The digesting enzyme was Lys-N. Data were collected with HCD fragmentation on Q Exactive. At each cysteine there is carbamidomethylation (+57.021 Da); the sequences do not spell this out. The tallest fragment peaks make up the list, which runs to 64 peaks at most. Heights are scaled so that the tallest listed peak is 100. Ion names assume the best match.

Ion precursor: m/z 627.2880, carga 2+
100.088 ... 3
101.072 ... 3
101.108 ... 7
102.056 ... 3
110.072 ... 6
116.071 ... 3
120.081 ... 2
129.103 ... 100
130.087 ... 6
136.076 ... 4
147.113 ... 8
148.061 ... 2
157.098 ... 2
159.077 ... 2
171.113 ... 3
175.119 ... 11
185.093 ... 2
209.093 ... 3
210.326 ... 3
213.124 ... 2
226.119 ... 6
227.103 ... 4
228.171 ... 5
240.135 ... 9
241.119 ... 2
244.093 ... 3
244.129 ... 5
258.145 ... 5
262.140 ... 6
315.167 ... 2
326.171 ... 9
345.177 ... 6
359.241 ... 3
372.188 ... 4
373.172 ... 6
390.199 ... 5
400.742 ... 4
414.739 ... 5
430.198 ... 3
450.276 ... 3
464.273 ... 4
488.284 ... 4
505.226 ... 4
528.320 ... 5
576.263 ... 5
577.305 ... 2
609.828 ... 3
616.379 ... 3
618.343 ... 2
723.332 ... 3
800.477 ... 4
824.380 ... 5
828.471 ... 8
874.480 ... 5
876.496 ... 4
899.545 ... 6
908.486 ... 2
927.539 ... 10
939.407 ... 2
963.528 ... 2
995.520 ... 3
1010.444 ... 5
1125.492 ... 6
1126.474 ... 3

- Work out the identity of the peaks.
  Q immonium 101.072
a1 101.108
F immonium 120.081
y1-H2O 129.103
y1-NH3 130.087
y1 147.113
b2-H2O 226.119
b2-NH3 227.103
b2 244.129
y2 262.140
b3 315.167
y3-H2O 372.188
y3-NH3 373.172
y3 390.199
b4 430.198
y4 505.226
y5 576.263
y6 723.332
y7 824.380
y8 939.407
y9 1010.444

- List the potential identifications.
  #1 KDADTFADQDK: confident

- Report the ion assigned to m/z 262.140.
  m/z 262.140 is y2: the last 2 residues (DK), charge 1+.